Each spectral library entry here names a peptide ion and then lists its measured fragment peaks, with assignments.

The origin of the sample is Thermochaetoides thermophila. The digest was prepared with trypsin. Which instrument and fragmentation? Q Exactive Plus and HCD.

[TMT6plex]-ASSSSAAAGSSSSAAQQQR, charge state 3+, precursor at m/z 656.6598
Mz 110.071 Int 317;
Mz 143.081 Int 72 [int(AA)];
Mz 147.076 Int 76;
Mz 149.803 Int 105;
Mz 149.820 Int 107;
Mz 149.826 Int 168;
Mz 149.833 Int 278;
Mz 149.838 Int 252;
Mz 149.845 Int 698;
Mz 149.851 Int 187;
Mz 149.858 Int 217;
Mz 149.864 Int 127;
Mz 149.870 Int 98;
Mz 173.468 Int 515;
Mz 175.119 Int 249 [y_1+];
Mz 198.087 Int 77;
Mz 230.170 Int 85 [whole tag];
Mz 234.098 Int 102;
Mz 257.124 Int 73 [int(QQ)];
Mz 294.111 Int 97;
Mz 303.177 Int 131 [y_2+];
Mz 307.161 Int 222;
Mz 316.166 Int 128;
Mz 351.684 Int 472;
Mz 360.690 Int 379;
Mz 396.208 Int 485;
Mz 417.729 Int 78;
Mz 431.237 Int 294 [y_3+];
Mz 431.726 Int 122;
Mz 432.232 Int 126;
Mz 460.238 Int 123;
Mz 475.273 Int 84 [b_3+];
Mz 494.750 Int 111;
Mz 559.298 Int 279 [y_4+];
Mz 562.303 Int 78 [b_4+];
Mz 613.305 Int 96 [y_5-NH3+];
Mz 626.301 Int 75;
Mz 630.331 Int 463 [y_5+];
Mz 631.327 Int 610 [b_5-H2O+];
Mz 648.331 Int 76;
Mz 649.334 Int 654 [b_5+];
Mz 692.380 Int 104 [a_6+];
Mz 701.370 Int 582 [y_6+];
Mz 720.374 Int 999 [b_6+];
Mz 788.402 Int 572 [y_7+];
Mz 790.240 Int 72;
Mz 791.411 Int 867 [b_7+];
Mz 862.448 Int 378 [b_8+];
Mz 875.433 Int 728 [y_8+];
Mz 919.467 Int 281 [b_9+];
Mz 926.448 Int 72;
Mz 962.468 Int 498 [y_9+];
Mz 964.461 Int 82;
Mz 1004.353 Int 71;
Mz 1006.501 Int 72 [b_10+];
Mz 1049.497 Int 251 [y_10+];
Mz 1070.495 Int 72;
Mz 1088.504 Int 127 [y_11-H2O+];
Mz 1106.519 Int 523 [y_11+];
Mz 1177.557 Int 170 [y_12+];
Mz 1302.270 Int 72;
Mz 1631.230 Int 78;
Mz 1877.566 Int 79;
Mz 1933.193 Int 167
Confidence in the match: confident

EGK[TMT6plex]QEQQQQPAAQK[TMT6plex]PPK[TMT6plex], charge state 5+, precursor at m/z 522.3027
Mz 101.071 Int 217 [Q immonium];
Mz 110.071 Int 687;
Mz 120.081 Int 221;
Mz 136.075 Int 117;
Mz 149.827 Int 163;
Mz 149.833 Int 265;
Mz 149.839 Int 359;
Mz 149.847 Int 470;
Mz 149.853 Int 252;
Mz 149.860 Int 133;
Mz 173.466 Int 415;
Mz 175.119 Int 233;
Mz 186.087 Int 127;
Mz 228.097 Int 135;
Mz 230.170 Int 910 [whole tag];
Mz 240.098 Int 454;
Mz 248.181 Int 155;
Mz 257.124 Int 200;
Mz 285.694 Int 179 [y_3++];
Mz 301.058 Int 123;
Mz 330.270 Int 129;
Mz 351.130 Int 172;
Mz 368.156 Int 181;
Mz 376.275 Int 705 [y_1+];
Mz 392.758 Int 290;
Mz 400.275 Int 176;
Mz 456.241 Int 118 [b_6-H2O++];
Mz 460.260 Int 374;
Mz 464.323 Int 161 [y_4++];
Mz 473.329 Int 433 [y_2+];
Mz 486.322 Int 122;
Mz 499.344 Int 341;
Mz 520.302 Int 198;
Mz 526.319 Int 138 [b_3-H2O+];
Mz 528.351 Int 171 [y_5++];
Mz 529.280 Int 533 [b_7++];
Mz 544.332 Int 125 [b_3+];
Mz 547.294 Int 442;
Mz 555.819 Int 248;
Mz 557.360 Int 138 [int(AQK[TMT6plex])];
Mz 560.361 Int 120;
Mz 562.279 Int 124;
Mz 563.871 Int 752 [y_6++];
Mz 570.381 Int 999 [y_3+];
Mz 599.390 Int 174 [y_7++];
Mz 612.842 Int 472;
Mz 618.264 Int 224;
Mz 625.758 Int 116;
Mz 626.259 Int 136;
Mz 641.419 Int 226;
Mz 647.917 Int 864 [y_8++];
Mz 668.360 Int 115;
Mz 694.289 Int 285;
Mz 712.390 Int 138 [b_15+++];
Mz 723.307 Int 115;
Mz 725.450 Int 148 [int(PAAQK[TMT6plex])];
Mz 742.818 Int 274;
Mz 755.327 Int 218;
Mz 783.420 Int 184 [b_5-H2O+];
Mz 801.432 Int 169 [b_5+];
Mz 911.480 Int 130 [b_6-H2O+];
Mz 929.492 Int 156 [b_6+];
Mz 1251.515 Int 119;
Mz 1933.016 Int 154
Confidence in the match: confident